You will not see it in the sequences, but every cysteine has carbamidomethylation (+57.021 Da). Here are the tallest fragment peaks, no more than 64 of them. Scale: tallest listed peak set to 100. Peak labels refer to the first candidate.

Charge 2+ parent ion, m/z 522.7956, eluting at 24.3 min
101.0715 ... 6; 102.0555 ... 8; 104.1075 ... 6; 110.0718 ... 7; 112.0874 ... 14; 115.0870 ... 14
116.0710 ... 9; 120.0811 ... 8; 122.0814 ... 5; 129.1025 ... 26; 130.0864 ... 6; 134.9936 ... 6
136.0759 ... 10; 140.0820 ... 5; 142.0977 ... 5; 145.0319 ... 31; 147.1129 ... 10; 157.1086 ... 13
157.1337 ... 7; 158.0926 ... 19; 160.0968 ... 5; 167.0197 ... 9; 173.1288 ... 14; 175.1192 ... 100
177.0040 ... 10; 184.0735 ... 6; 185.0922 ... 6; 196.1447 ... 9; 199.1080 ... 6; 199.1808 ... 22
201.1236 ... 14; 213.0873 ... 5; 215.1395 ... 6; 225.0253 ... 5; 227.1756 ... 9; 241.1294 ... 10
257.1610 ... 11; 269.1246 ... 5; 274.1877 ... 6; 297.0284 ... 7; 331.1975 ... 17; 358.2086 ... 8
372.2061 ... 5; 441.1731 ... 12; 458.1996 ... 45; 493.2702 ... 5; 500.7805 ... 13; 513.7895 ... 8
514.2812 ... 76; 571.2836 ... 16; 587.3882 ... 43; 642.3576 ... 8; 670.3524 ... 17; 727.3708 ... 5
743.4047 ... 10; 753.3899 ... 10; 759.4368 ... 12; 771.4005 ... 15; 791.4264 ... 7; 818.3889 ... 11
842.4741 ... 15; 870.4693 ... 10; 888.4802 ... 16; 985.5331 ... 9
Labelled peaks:
175.1192	y1
274.1877	y2
587.3882	y5
759.4368	y7
888.4802	y8
458.1996	b4
571.2836	b5
670.3524	b6
771.4005	b7
870.4693	b8
157.1086	y1-H2O
158.0926	y1-NH3
257.1610	y2-NH3
358.2086	y3-NH3
269.1246	b2-NH3
441.1731	b4-NH3
753.3899	b7-H2O
642.3576	a6
743.4047	a7
842.4741	a8
513.7895	precursor-H2O²⁺
514.2812	precursor-NH3²⁺
173.1288	internal VT-CO
201.1236	internal VT
102.0555	immonium E
112.0874	immonium R-NH3
Proposed peptide: REGDLVTVR
Chance of being right: 99%
PTMs: none; Molecular formula: C43H77N15O15; Mass error: +4.1 ppm; Share of listed intensity explained: 60%; Bond coverage: 7 of 8; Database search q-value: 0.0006

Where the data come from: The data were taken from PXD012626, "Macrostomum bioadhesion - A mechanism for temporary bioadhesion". Origin (species): Macrostomum lignano. Recorded for this sample: strain: DV1. The digestion used trypsin. Fragmentation was carried out by HCD, with Q Exactive as the instrument.